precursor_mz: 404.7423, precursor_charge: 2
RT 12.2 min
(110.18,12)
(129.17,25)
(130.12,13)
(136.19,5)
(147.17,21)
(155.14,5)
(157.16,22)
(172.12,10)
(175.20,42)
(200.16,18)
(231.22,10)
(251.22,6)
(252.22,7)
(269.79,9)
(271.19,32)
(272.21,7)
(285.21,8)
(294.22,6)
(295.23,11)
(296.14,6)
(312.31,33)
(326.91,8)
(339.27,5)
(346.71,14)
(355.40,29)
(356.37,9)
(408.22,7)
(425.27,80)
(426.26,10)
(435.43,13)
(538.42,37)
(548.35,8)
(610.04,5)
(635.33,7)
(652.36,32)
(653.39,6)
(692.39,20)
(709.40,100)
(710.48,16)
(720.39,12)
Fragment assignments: y1 at 175.20, y2 at 312.31, y3 at 425.27, y4 at 538.42, y4^2+ at 269.79, y5 at 652.36, y5^2+ at 326.91, y6 at 709.40, y6^2+ at 355.40, b2 at 157.16, b3 at 271.19, y2-18 at 294.22, y2-17 at 295.23, y3-17 at 408.22, y5-17 at 635.33, y6-17 at 692.39, a2 at 129.17, imm H at 110.18, y3 isotope at 426.26, y5 isotope at 653.39, y6 isotope at 710.48
Best candidate: VGNILHR, probability 99%
Error: -1.8 ppm | Explained intensity: 75% | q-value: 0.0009 | Species: Homo sapiens | Measured neutral mass: 807.470 Da | Order not fixed by the main ion series: none

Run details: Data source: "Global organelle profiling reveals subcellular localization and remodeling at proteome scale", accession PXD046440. The study's record names Homo sapiens and Human coronavirus OC43. Sample details: strain: HEK293; material: cells. The digest was prepared with trypsin. Instrument: Orbitrap Fusion Lumos, HCD. Fragments were measured at unit resolution, so match them within 0.5 m/z.